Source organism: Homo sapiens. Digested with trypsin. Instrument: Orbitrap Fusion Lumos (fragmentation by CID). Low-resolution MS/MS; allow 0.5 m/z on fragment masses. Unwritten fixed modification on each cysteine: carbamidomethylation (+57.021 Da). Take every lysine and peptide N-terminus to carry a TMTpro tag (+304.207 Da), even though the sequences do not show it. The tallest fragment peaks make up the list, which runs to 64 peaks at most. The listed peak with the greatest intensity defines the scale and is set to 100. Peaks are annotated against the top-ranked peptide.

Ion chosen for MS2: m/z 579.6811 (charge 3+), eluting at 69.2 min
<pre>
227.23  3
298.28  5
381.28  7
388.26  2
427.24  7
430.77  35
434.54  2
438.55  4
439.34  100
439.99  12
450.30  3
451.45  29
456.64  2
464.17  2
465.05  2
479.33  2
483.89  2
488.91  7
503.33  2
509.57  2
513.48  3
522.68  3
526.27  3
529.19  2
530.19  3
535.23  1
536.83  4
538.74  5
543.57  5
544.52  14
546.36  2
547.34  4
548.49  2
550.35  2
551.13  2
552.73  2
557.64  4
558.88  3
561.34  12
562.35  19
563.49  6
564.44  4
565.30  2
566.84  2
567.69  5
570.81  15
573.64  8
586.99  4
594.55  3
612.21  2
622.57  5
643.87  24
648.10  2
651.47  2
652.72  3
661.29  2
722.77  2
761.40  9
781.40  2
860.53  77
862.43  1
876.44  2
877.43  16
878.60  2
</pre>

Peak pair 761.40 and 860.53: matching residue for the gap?
Observed difference: 99.13. Matching residue: valine (V). Residue mass: 99.07.

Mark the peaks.
451.45 is y1, 651.47 is y3, 877.43 is y5, 439.34 is y5++, 488.91 is y6++, 761.40 is b4, 860.53 is b5, 430.77 is b5++, 643.87 is b9++, 562.35 is y2-H2O, 570.81 is b8-H2O++ or b8-NH3++, 563.49 is y2-H2O 13C, 878.60 is y5 13C

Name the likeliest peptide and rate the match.
- TEIIVPEAEK: 99%